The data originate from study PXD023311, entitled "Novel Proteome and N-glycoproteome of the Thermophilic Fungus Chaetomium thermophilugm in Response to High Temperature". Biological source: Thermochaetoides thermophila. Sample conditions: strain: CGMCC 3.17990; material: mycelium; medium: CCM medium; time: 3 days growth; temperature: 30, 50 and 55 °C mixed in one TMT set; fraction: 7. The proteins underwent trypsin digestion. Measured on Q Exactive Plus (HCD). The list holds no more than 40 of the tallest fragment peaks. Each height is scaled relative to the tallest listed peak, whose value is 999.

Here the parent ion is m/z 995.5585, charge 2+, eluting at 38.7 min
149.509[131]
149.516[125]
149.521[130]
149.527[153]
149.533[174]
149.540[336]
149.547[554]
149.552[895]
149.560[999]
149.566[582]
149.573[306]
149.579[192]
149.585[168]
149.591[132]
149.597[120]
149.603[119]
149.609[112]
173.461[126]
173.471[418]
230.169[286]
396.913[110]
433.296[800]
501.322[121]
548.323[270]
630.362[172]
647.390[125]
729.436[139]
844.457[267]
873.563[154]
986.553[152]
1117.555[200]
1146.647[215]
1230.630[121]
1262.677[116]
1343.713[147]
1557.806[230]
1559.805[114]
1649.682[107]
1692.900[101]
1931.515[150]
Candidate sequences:
1) [TMT6plex]-GTIEVDGTDLIVN[Deamidated]GK[TMT6plex] (prob. 0.99)
Mods: a TMT 6/10/11-plex tag on the N-terminus, deamidation on N13 and a TMT 6/10/11-plex tag on K15; Calculated mass: 1989.1036 Da; Precursor mass error: -0.6 ppm; Intensity explained: 34%; Cleavages seen: 9 of 14; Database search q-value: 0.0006; Protein: Glyceraldehyde-3-phosphate dehydrogenase (CTHT_0004880, G0RXZ8); Location: 57-71
Interpreted peaks: y2+ (433.296), y3+ (548.323), y4+ (647.390), y6+ (873.563), y9+ (1146.647), b3+ (501.322), b4+ (630.362), b5+ (729.436), b6+ (844.457), b9+ (1117.555), b10+ (1230.630), b11+ (1343.713), b13+ (1557.806), precursor-H2O++ (986.553), intact tag (230.169)